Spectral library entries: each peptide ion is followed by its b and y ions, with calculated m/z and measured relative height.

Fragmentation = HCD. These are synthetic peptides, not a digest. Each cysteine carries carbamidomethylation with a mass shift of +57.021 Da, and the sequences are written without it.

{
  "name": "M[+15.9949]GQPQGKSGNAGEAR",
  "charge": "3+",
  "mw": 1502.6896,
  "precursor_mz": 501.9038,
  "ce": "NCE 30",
  "peaks": [[175.1190, 14, "y1"], [205.0641, 73, "b2"], [246.1561, 87, "y2"], [252.1323, 4, "y5^2"], [333.1227, 206, "b3"], [375.1987, 14, "y3"], [432.2201, 96, "y4"], [445.2279, 19, "y9^2"], [473.7387, 80, "y10^2"], [503.2572, 60, "y5"], [537.7679, 69, "y11^2"], [586.2944, 1000, "y12^2"], [617.3002, 25, "y6"], [650.3237, 4, "y13^2"], [674.3217, 58, "y7"], [678.8344, 42, "y14^2"], [743.3505, 5, "b7"], [761.3536, 154, "y8"], [889.4486, 17, "y9"], [946.4701, 129, "y10"], [1074.5287, 13, "y11"], [1171.5814, 3, "y12"]]
}

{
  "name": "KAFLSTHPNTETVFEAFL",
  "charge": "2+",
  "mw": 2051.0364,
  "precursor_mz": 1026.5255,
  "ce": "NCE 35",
  "peaks": [[132.1019, 68, "y1"], [200.1394, 145, "b2"], [279.1703, 625, "y2"], [347.2078, 96, "b3"], [350.2074, 40, "y3"], [460.2918, 172, "b4"], [498.7667, 98, "b9^2"], [547.3239, 33, "b5"], [549.2905, 141, "b10^2"], [613.8118, 515, "b11^2"], [648.3715, 71, "b6"], [664.3357, 1000, "b12^2"], [713.8699, 463, "b13^2"], [785.4304, 751, "b7"], [787.4041, 261, "b14^2"], [851.9254, 267, "b15^2"], [882.4832, 37, "b8"], [887.4440, 126, "b16^2"], [996.5261, 73, "b9"], [1097.5739, 36, "b10"], [1226.6165, 138, "b11"], [1327.6641, 93, "b12"], [1426.7325, 121, "b13"]]
}

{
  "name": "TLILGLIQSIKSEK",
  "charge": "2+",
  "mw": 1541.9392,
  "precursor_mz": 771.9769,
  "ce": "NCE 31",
  "peaks": [[147.1128, 186, "y1"], [215.1390, 1000, "b2"], [328.2231, 693, "b3"], [363.1874, 201, "y3"], [441.3072, 82, "b4"], [491.2824, 176, "y4"], [498.3286, 177, "b5"], [551.8270, 87, "y10^2"], [604.3665, 51, "y5"], [608.3690, 263, "y11^2"], [611.4127, 168, "b6"], [664.9110, 382, "y12^2"], [691.3985, 205, "y6"], [724.4968, 61, "b7"], [819.4570, 254, "y7"], [932.5411, 426, "y8"], [1045.6252, 198, "y9"], [1102.6466, 886, "y10"], [1215.7307, 560, "y11"], [1328.8148, 124, "y12"]]
}

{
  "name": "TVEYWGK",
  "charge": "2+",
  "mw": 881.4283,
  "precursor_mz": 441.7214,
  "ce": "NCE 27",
  "peaks": [[147.1128, 62, "y1"], [201.1234, 350, "b2"], [204.1343, 117, "y2"], [330.1660, 398, "b3"], [390.2136, 162, "y3"], [553.2769, 154, "y4"], [682.3195, 1000, "y5"], [781.3879, 91, "y6"]]
}

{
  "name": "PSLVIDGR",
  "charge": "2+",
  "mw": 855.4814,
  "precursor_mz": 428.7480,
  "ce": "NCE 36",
  "peaks": [[175.1190, 102, "y1"], [185.0921, 262, "b2"], [232.1404, 1000, "y2"], [280.1635, 144, "y5^2"], [298.1761, 93, "b3"], [347.1674, 112, "y3"], [397.2445, 15, "b4"], [460.2514, 184, "y4"], [559.3198, 255, "y5"], [672.4039, 219, "y6"], [759.4359, 464, "y7"]]
}

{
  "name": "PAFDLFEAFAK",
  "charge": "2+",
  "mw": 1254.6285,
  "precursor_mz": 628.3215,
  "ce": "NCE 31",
  "peaks": [[147.1128, 123, "y1"], [169.0972, 855, "b2"], [218.1499, 124, "y2"], [316.1656, 171, "b3"], [365.2183, 126, "y3"], [431.1925, 293, "b4"], [436.2554, 166, "y4"], [544.2766, 124, "b5"], [565.2980, 121, "y5"], [691.3450, 42, "b6"], [712.3665, 372, "y6"], [820.3876, 62, "b7"], [825.4505, 294, "y7"], [891.4247, 98, "b8"], [940.4775, 467, "y8"], [1038.4932, 29, "b9"], [1087.5459, 1000, "y9"], [1109.5303, 22, "b10"], [1158.5830, 561, "y10"]]
}

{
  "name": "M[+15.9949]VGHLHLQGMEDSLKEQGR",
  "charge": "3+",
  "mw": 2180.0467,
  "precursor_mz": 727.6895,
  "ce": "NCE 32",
  "peaks": [[175.1190, 333, "y1"], [232.1404, 168, "y2"], [247.1111, 171, "b2"], [309.1719, 334, "y5^2"], [360.1990, 381, "y3"], [365.7140, 225, "y6^2"], [402.7129, 124, "b7^2"], [409.2299, 357, "y7^2"], [441.1915, 273, "b4"], [466.7422, 620, "b8^2"], [466.7434, 620, "y8^2"], [489.2416, 824, "y4"], [495.2529, 623, "b9^2"], [554.2755, 203, "b5"], [560.7731, 191, "b10^2"], [617.3365, 1000, "y5"], [625.2944, 458, "b11^2"], [625.2957, 458, "y11^2"], [682.8079, 229, "b12^2"], [689.3250, 188, "y12^2"], [691.3344, 624, "b6"], [726.3239, 123, "b13^2"], [730.4206, 322, "y6"], [745.8670, 329, "y13^2"], [804.4185, 244, "b7"], [814.3965, 921, "y14^2"], [817.4526, 546, "y7"], [870.9385, 398, "y15^2"], [932.4771, 708, "b8"], [932.4796, 708, "y8"], [967.9787, 633, "y17^2"], [975.4641, 520, "b17^2"], [1061.5222, 427, "y9"], [1120.5391, 122, "b10"], [1192.5626, 108, "y10"], [1249.5817, 726, "b11"], [1249.5841, 726, "y11"], [1377.6427, 232, "y12"]]
}

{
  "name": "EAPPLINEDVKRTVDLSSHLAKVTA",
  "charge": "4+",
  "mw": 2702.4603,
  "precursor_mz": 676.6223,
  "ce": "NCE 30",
  "peaks": [[191.1026, 331, "y2"], [201.0870, 673, "b2"], [290.1711, 37, "y3"], [298.1397, 33, "b3"], [370.2267, 114, "y7^2"], [413.7427, 91, "y8^2"], [418.2660, 97, "y4"], [457.2587, 30, "y9^2"], [489.3031, 205, "y5"], [513.8007, 371, "y10^2"], [575.6721, 238, "y16^3"], [614.0144, 66, "y17^3"], [657.0286, 53, "y18^3"], [671.3723, 34, "y13^2"], [695.0429, 382, "y19^3"], [732.7376, 399, "y20^3"], [770.4323, 131, "y21^3"], [802.7832, 1000, "y22^3"], [826.4781, 42, "y8"], [835.1342, 552, "y23^3"], [839.4440, 72, "b15^2"], [1042.0608, 61, "y19^2"], [1098.6028, 53, "y20^2"]]
}

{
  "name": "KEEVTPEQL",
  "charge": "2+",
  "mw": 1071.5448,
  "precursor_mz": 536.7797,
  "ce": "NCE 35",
  "peaks": [[132.1019, 312, "y1"], [258.1448, 115, "b2"], [260.1605, 206, "y2"], [294.1554, 20, "b5^2"], [342.6818, 17, "b6^2"], [387.1874, 103, "b3"], [389.2031, 19, "y3"], [407.2031, 24, "b7^2"], [471.2324, 25, "b8^2"], [486.2558, 468, "y4"], [587.3035, 1000, "y5"], [684.3563, 49, "b6"], [813.3989, 428, "b7"], [941.4575, 92, "b8"]]
}

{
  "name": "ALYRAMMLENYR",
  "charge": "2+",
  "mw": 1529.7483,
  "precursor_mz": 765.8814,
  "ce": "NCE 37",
  "peaks": [[175.1190, 993, "y1"], [185.1284, 371, "b2"], [338.1823, 121, "y2"], [452.2252, 406, "y3"], [504.2929, 325, "b4"], [581.2678, 183, "y4"], [673.8209, 149, "y10^2"], [694.3519, 299, "y5"], [825.3923, 382, "y6"], [837.4109, 536, "b7"], [956.4329, 574, "y7"], [1027.4700, 1000, "y8"], [1079.5376, 476, "b9"], [1193.5806, 311, "b10"]]
}

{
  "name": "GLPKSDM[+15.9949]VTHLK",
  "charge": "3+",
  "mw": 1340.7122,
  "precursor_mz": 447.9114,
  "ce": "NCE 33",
  "peaks": [[147.1128, 217, "y1"], [171.1128, 285, "b2"], [199.1315, 15, "y3^2"], [249.6554, 25, "y4^2"], [260.1969, 246, "y2"], [299.1896, 9, "y5^2"], [372.7073, 43, "y6^2"], [397.2558, 188, "y3"], [430.2207, 20, "y7^2"], [473.7368, 96, "y8^2"], [498.3035, 333, "y4"], [537.7842, 356, "y9^2"], [541.7686, 9, "b10^2"], [586.3106, 1000, "y10^2"], [597.3719, 132, "y5"], [598.3106, 26, "b11^2"], [744.4073, 109, "y6"], [859.4342, 75, "y7"], [946.4662, 499, "y8"], [1074.5612, 55, "y9"]]
}